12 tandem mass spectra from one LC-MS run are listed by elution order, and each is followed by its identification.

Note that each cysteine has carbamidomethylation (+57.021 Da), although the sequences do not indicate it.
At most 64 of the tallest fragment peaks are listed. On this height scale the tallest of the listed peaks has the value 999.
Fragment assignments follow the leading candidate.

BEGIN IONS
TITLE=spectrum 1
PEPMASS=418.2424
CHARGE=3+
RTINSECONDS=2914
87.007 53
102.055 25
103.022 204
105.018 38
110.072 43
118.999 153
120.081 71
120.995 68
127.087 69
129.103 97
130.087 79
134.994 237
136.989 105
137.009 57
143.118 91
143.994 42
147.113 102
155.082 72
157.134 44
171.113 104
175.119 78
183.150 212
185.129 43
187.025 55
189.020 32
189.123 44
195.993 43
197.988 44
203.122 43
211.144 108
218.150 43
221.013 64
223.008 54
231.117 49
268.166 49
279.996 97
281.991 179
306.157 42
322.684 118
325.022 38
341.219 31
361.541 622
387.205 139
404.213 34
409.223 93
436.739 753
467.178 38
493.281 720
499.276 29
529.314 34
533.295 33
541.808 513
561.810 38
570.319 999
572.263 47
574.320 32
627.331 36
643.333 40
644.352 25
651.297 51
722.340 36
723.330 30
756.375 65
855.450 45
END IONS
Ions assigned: y10++ = 570.319; y7++ = 436.739; y8++ = 493.281; y9+++ = 361.541; y9++ = 541.808; PL-CO internal = 183.150; y6++ = 387.205; y5++ = 322.684; PL internal = 211.144; b2 = 171.113; a2 = 143.118; y1 = 175.119; GP internal = 155.082; GP-CO internal = 127.087; y6-NH3 = 756.375; b3 = 268.166; y7-NH3 = 855.450; y10-NH3++ = 561.810; y5-NH3 = 627.331; y9-NH3++ = 533.295; y4-NH3 = 499.276; Imm-E = 102.055
Likeliest peptide: LGPLVEQGRQR
Match confidence: 0.99
Elemental formula: C53H93N19O16
Precursor error: +0.5 ppm
Bonds covered: 7 of 10
Observed mass: 1251.705 Da

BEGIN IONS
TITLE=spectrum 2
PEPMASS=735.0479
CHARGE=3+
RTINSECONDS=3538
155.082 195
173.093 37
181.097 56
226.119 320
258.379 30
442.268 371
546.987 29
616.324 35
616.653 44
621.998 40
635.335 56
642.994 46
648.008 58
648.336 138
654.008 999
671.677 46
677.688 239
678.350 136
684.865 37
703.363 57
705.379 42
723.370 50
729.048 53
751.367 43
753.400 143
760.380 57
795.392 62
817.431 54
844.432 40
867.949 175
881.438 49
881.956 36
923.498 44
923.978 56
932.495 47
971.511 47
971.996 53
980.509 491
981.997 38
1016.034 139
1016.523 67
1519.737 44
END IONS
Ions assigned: y17+++ = 654.008; y17++ = 980.509; y4 = 442.268; b3-H2O = 226.119; y18+++ = 677.688; b2-H2O = 155.082; y15++ = 867.949; y13++ = 753.400; y18++ = 1016.034; b13++ = 703.363; y11++ = 635.335; y14++ = 817.431; precursor-H2O+++ = 729.048; y17-NH3++ = 971.996; b16++ = 881.438; y17-H2O++ = 971.511; y12++ = 684.865; b2 = 173.093
Likeliest peptide: ATAPQTQHVSPMRQVEPPTK
Match confidence: 0.90
Elemental formula: C94H155N29O30S
Precursor error: +0.2 ppm
Bonds covered: 9 of 19
Observed mass: 2202.122 Da

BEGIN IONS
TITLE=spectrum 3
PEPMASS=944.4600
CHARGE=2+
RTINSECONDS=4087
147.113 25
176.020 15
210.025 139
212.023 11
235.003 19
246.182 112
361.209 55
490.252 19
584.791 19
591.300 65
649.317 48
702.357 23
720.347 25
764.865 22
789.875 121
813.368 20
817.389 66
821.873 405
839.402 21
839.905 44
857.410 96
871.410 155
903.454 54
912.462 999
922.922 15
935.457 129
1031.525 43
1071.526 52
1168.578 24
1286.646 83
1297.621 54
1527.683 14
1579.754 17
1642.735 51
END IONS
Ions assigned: precursor-CH4SO++ = 912.462; b14++ = 821.873; b15++ = 871.410; precursor-H2O++ = 935.457; y2 = 246.182; y7 = 857.410; b7 = 817.389; y5 = 591.300; y3 = 361.209; b11 = 1297.621; y9 = 1071.526; b14 = 1642.735; b11++ = 649.317; b9 = 1031.525; y6 = 720.347; y1 = 147.113; b10 = 1168.578; b6 = 702.357; y7-H2O = 839.402; b14-NH3++ = 813.368; b10++ = 584.791; y4 = 490.252
Likeliest peptide: LGLM[Oxidation]RDDTLHETEDVK
Match confidence: 0.99
Elemental formula: C78H130N22O30S
Precursor error: +0.6 ppm
Bonds covered: 9 of 15
Observed mass: 1886.905 Da

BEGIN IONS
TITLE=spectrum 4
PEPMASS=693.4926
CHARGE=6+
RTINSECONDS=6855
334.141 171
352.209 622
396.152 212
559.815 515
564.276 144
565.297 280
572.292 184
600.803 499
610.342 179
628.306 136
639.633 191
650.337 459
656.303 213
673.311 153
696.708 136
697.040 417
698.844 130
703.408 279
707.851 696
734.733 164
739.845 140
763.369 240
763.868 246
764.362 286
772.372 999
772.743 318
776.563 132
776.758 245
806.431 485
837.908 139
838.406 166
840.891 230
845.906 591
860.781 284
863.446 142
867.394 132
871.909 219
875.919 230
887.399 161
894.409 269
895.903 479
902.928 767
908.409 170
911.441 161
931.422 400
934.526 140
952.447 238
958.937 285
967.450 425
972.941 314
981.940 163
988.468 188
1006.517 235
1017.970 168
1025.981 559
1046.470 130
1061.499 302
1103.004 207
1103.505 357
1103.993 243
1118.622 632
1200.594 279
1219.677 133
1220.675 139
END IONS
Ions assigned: y14++ = 772.372; y16++ = 902.928; y13++ = 707.851; y6++ = 352.209; y15++ = 845.906; b19++ = 1025.981; y11++ = 600.803; y12++ = 650.337; y17++ = 967.450; b21-NH3++ = 1103.505; b20++ = 1061.499; y17-NH3++ = 958.937; y11 = 1200.594; y6 = 703.408; y16-NH3++ = 894.409; y14-NH3++ = 763.868; y14-H2O++ = 763.369; y9 = 1006.517; b15++ = 875.919; b5 = 656.303; EEH internal = 396.152; b21-H2O++ = 1103.004; y10++ = 572.292; y18++ = 1017.970; b16++ = 911.441; y15+++ = 564.276; a5 = 628.306; b8 = 867.394; y13-H2O++ = 698.844
Likeliest peptide: FLEEHPGGEEVLREQAGGDATENFEDVGHSTDARELSK
Match confidence: 0.90
Elemental formula: C175H267N51O67
Precursor error: +1.6 ppm
Bonds covered: 16 of 37
Observed mass: 4154.912 Da

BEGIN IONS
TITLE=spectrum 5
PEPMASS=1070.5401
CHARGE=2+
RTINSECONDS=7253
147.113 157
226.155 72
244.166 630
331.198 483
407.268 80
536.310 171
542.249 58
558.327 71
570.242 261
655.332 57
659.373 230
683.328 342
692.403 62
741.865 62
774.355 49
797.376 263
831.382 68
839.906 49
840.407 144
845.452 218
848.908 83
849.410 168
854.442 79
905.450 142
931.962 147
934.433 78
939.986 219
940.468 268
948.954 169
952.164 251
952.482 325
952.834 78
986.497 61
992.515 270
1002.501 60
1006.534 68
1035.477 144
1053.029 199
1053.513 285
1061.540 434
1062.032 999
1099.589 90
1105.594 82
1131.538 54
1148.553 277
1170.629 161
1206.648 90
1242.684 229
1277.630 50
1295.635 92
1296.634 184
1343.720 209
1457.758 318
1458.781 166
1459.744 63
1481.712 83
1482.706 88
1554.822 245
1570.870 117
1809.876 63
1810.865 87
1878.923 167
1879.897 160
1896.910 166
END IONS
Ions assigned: precursor-NH3++ = 1062.032; y2 = 244.166; y3 = 331.198; precursor-H2O++ = 1061.540; b7 = 683.328; y12 = 1457.758; b11 = 1148.553; y8 = 992.515; b8 = 797.376; b6 = 570.242; y6 = 659.373; y17++ = 939.986; y7 = 845.452; y11 = 1343.720; b17++ = 948.954; b15++ M+1 = 849.410; b17-H2O = 1878.923; b17 = 1896.910; b17-NH3 = 1879.897; y1 = 147.113; b10 = 1035.477; b16++ = 905.450; b12 = 1295.635; y10 = 1206.648; b13 M+1 = 1482.706; b16 M+1 = 1810.865; b15++ = 848.908; b13 = 1481.712; y9 = 1105.594; y14++ = 854.442; b9 = 934.433; y2-H2O = 226.155; y5 = 558.327; b16 = 1809.876; a6 = 542.249; a7 = 655.332; b11-NH3 = 1131.538; b12-H2O = 1277.630; b15-H2O++ = 839.906
Likeliest peptide: FNGGGHINHTIFWTNLSPK
Match confidence: 0.99
Elemental formula: C99H142N28O26
Precursor error: +0.3 ppm
Bonds covered: 15 of 18
Observed mass: 2139.066 Da

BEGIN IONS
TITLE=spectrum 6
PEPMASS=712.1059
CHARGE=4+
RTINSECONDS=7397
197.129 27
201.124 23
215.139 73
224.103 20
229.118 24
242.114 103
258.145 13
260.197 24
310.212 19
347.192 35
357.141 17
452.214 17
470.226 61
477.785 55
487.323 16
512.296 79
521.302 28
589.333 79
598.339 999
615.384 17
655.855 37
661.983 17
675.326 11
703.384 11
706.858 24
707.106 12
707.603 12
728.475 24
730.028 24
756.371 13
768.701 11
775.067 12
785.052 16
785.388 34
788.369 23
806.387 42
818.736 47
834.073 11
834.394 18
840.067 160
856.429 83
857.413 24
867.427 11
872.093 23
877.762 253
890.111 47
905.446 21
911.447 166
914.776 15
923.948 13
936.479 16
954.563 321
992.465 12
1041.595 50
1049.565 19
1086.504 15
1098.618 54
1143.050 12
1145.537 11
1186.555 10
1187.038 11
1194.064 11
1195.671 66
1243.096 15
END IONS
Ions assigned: y22+++ = 877.762; y23+++ = 911.447; y21+++ = 840.067; QNRL internal = 512.296; b2 = 215.139; y20+++ = 806.387; y3 = 347.192; b2-H2O = 197.129; b22+++ = 857.413; y18+++ = 730.028; y13++ = 788.369; b3-H2O = 310.212; y13-CH4SO++ = 756.371; y2-H2O = 258.145; precursor-H2O++++ = 707.603; y19-H2O++ = 1143.050; y6 = 675.326
Likeliest peptide: ITITNDQNRLTPEEIERM[Oxidation]VNDAEK
Match confidence: 0.90
Elemental formula: C117H197N35O45S
Precursor error: +0.8 ppm
Bonds covered: 9 of 23
Observed mass: 2844.394 Da

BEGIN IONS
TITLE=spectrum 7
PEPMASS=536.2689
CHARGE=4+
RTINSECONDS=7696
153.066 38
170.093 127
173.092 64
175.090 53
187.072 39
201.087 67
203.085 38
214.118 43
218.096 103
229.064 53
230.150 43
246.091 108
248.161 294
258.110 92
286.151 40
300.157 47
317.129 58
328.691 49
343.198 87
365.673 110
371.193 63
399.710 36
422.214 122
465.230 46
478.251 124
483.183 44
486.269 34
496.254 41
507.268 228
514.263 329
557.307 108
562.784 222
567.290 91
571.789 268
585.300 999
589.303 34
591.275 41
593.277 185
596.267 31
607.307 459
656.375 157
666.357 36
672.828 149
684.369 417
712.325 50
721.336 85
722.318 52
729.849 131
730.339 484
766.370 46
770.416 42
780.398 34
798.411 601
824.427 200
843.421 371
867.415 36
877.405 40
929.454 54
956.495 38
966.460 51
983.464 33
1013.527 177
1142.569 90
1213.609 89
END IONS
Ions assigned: b5 = 585.300; b7 = 798.411; y6 = 730.339; y11++ = 607.307; b6 = 684.369; y7 = 843.421; b4 = 514.263; y2 = 248.161; y10++ = 571.789; y9++ = 507.268; y10-H2O++ = 562.784; y5 = 593.277; y9 = 1013.527; a6 = 656.375; y12++ = 672.828; y13++ = 729.849; y4 = 478.251; y7++ = 422.214; y6++ = 365.673; a5 = 557.307; NM internal = 246.091; NM-CO internal = 218.096; AEG internal = 258.110; b5-H2O = 567.290; y10 = 1142.569; y11 = 1213.609; y13-NH3++ = 721.336; EA internal = 201.087; EA-CO internal = 173.092; AEGI internal = 371.193; NMA internal = 317.129; b8 = 929.454; MA-CO internal = 175.090; y6-H2O = 712.325; VEA internal = 300.157; b8++ = 465.230; HDTE internal = 483.183; VN internal = 214.118; y2-H2O = 230.150; a7 = 770.416; b4-H2O = 496.254; b2 = 286.151; EG internal = 187.072; MA internal = 203.085; b6-H2O = 666.357; b7++ = 399.710; b7-H2O = 780.398; a4 = 486.269; b9-NH3 = 983.464
Likeliest peptide: ERVEAVNMAEGIIHDTETK
Match confidence: 0.99
Elemental formula: C89H148N26O33S
Precursor error: +2.0 ppm
Bonds covered: 13 of 18
Observed mass: 2141.046 Da

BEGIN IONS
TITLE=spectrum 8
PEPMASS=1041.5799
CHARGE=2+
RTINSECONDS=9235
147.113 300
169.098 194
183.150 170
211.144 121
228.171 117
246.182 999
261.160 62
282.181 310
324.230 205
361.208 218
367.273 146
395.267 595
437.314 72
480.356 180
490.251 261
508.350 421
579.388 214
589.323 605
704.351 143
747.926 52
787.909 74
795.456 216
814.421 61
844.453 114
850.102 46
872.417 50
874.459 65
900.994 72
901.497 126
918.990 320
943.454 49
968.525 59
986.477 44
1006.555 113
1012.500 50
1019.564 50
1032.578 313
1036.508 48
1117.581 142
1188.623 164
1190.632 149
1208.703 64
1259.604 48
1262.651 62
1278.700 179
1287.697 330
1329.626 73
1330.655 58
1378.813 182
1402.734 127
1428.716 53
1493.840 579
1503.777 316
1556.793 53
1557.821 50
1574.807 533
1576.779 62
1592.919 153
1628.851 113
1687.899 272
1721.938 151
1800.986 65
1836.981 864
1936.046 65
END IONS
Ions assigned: y2 = 246.182; b18 = 1836.981; y5 = 589.323; b4 = 395.267; b15 = 1493.840; y15 = 1574.807; b5 = 508.350; y12 = 1287.697; b18++ = 918.990; y14 = 1503.777; precursor-H2O++ = 1032.578; b3 = 282.181; y1 = 147.113; y16 = 1687.899; y4 = 490.251; y3 = 361.208; b8 = 795.456; b6 = 579.388; PIL internal = 324.230; b2 = 169.098; b14 = 1378.813; a5 = 480.356; PI-CO internal = 183.150; y11 = 1188.623; b16 = 1592.919; b17 = 1721.938; a4 = 367.273; y6 = 704.351; y10 = 1117.581; y13 = 1402.734; y17++ M+1 = 901.497; PI internal = 211.144; y2-H2O = 228.171; y16++ = 844.453; y15++ = 787.909; y17++ = 900.994; PILI internal = 437.314; b19 = 1936.046; y8 = 874.459; y17 = 1800.986; b12 = 1208.703; b19++ = 968.525; y15-H2O = 1556.793
Likeliest peptide: APILIATDVASRGLDVEDVK
Match confidence: 0.99
Elemental formula: C91H156N24O31
Precursor error: +4.0 ppm
Bonds covered: 16 of 19
Observed mass: 2081.145 Da

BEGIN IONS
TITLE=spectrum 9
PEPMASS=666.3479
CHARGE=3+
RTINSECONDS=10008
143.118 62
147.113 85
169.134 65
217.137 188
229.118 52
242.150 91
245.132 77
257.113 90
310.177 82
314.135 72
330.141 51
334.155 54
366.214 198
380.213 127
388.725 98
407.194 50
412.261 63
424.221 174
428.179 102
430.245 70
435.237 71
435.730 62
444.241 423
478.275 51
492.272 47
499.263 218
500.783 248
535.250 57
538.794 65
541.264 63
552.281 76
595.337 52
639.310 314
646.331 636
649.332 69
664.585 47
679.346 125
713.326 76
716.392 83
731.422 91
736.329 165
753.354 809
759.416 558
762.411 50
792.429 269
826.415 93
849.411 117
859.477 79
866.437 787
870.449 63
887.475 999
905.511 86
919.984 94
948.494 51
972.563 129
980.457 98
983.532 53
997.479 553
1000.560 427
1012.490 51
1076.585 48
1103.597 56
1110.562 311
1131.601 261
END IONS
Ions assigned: b7 = 887.475; y6 = 753.354; y7 = 866.437; b5 = 646.331; b6 = 759.416; y8 = 997.479; b8 = 1000.560; b7++ = 444.241; y5 = 639.310; y9 = 1110.562; b9 = 1131.601; b8++ = 500.783; b4 = 499.263; LM-CO internal = 217.137; y3 = 424.221; y6-NH3 = 736.329; a8 = 972.563; b6++ = 380.213; y7-NH3 = 849.411; y8-NH3 = 980.457; LQ internal = 242.150; a6 = 731.422; y1 = 147.113; y2 = 310.177; a7 = 859.477; LM internal = 245.132; y4 = 552.281; b7-H2O++ = 435.237; b7-NH3 = 870.449; b7-NH3++ = 435.730; y4-NH3 = 535.250; b8-NH3 = 983.532; NSQ internal = 330.141; y3-NH3 = 407.194; b8-NH3++ = 492.272
Likeliest peptide: QRVDFLQLMINSQNYK
Match confidence: 0.99
Elemental formula: C88H141N25O26S
Precursor error: +0.9 ppm
Bonds covered: 12 of 15
Observed mass: 1996.022 Da

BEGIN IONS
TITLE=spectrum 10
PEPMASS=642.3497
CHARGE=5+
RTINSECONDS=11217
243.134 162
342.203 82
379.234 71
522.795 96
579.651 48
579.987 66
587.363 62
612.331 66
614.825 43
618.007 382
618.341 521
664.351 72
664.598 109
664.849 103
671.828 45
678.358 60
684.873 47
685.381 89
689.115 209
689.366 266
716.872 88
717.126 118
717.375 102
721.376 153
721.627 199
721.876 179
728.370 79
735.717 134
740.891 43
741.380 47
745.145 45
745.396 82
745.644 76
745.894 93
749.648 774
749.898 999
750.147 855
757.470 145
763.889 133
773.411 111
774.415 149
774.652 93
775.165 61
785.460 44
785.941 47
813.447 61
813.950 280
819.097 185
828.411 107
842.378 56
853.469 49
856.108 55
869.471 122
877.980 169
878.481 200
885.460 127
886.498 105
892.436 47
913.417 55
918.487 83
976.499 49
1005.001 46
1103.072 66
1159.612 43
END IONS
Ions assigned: y23+++ = 819.097; y7 = 757.470; y21+++ = 735.717; y25+++ = 885.460; y22+++ = 773.411; y10++ = 522.795; y26+++ = 918.487; y7++ = 379.234; y21++ = 1103.072; y5 = 587.363; y11 = 1159.612
Likeliest peptide: LVLEVAQHLGESTVRTIAMDGTEGLVRGQK
Match confidence: 0.90
Elemental formula: C137H235N41O45S
Precursor error: +1.2 ppm
Bonds covered: 9 of 29
Observed mass: 3206.712 Da

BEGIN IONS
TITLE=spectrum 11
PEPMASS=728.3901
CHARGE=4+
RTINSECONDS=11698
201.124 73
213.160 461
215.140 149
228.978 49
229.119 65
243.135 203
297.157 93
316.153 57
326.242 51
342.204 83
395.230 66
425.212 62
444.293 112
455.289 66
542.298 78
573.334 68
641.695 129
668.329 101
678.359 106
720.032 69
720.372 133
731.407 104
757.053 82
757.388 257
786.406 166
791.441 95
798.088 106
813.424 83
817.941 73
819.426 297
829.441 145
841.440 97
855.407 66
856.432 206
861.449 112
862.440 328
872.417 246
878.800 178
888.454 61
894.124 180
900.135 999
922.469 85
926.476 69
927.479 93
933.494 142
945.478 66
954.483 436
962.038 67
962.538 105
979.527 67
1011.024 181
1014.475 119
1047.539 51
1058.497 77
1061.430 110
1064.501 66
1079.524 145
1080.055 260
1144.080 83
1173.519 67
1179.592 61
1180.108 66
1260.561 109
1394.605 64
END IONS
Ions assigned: y25+++ = 900.135; b2 = 213.160; y18++ = 954.483; y24+++ = 862.440; y23+++ = 819.426; LE internal = 243.135; y19++ = 1011.024; y22+++ = 786.406; TI internal = 215.140; y20+++ M+1 = 720.372; y4 = 444.293; y16++ = 861.449; y7 = 731.407; VLE internal = 342.204; y15++ = 817.941; TV internal = 201.124; y20+++ = 720.032; y5 = 573.334; y18-H2O++ = 945.478; y10 = 1064.501; b4 = 455.289; EV internal = 229.119; b3 = 326.242
Likeliest peptide: LVLEVAQHLGESTVRTIAM[Oxidation]DGTEGLVR
Match confidence: 0.99
Elemental formula: C124H212N36O42S
Precursor error: +1.1 ppm
Bonds covered: 13 of 26
Observed mass: 2909.531 Da

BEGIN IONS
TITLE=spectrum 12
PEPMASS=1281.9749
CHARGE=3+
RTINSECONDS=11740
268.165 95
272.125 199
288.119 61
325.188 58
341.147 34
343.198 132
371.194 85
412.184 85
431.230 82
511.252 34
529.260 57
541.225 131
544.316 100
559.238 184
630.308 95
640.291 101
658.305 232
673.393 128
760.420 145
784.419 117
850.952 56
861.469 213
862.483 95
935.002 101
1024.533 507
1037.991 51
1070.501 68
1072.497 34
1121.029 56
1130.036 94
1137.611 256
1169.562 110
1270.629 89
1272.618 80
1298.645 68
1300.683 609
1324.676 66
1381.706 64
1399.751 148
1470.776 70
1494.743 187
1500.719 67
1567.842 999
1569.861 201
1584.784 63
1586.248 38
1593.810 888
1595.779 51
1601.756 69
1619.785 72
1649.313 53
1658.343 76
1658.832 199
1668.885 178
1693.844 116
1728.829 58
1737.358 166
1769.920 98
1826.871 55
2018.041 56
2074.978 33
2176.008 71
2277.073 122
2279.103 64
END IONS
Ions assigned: y15 = 1567.842; y29++ = 1593.810; y12 = 1300.683; y10 = 1024.533; y11 = 1137.611; b7 = 658.305; y9 = 861.469; b3 = 272.125; y30++ M+1 = 1658.832; y27++ = 1494.743; y16 = 1668.885; y32++ = 1737.358; y13 = 1399.751; y8 = 760.420; a4 = 343.198; y7 = 673.393; b21 = 2277.073; y15++ = 784.419; y31++ = 1693.844; b7-H2O = 640.291; PAVYI internal = 544.316; y17 = 1769.920; PAV internal = 268.165; a7 = 630.308; b21-H2O++ = 1130.036; b4 = 371.194; PAVY internal = 431.230; b24++ = 1272.618; y30++ = 1658.343; b20 = 2176.008; y14 = 1470.776; y25++ = 1381.706; y29-H2O++ = 1584.784; SAE internal = 288.119; y32-NH3++ = 1728.829; b6 = 529.260; y19 = 2018.041; b17 = 1826.871; y30-H2O++ = 1649.313; b19++ = 1037.991; b29++ = 1586.248; b6-H2O = 511.252; b19 = 2074.978
Likeliest peptide: VDGVSAEPTPESWRSEVTFTTPAVYIYTSGTTGLPK
Match confidence: 0.99
Elemental formula: C173H263N41O58
Precursor error: +3.6 ppm
Bonds covered: 19 of 35
Observed mass: 3842.903 Da

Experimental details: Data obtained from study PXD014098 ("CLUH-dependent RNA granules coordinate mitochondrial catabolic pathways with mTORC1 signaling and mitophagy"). Sample: Mus musculus. enzyme=trypsin. Acquisition: HCD on Q Exactive.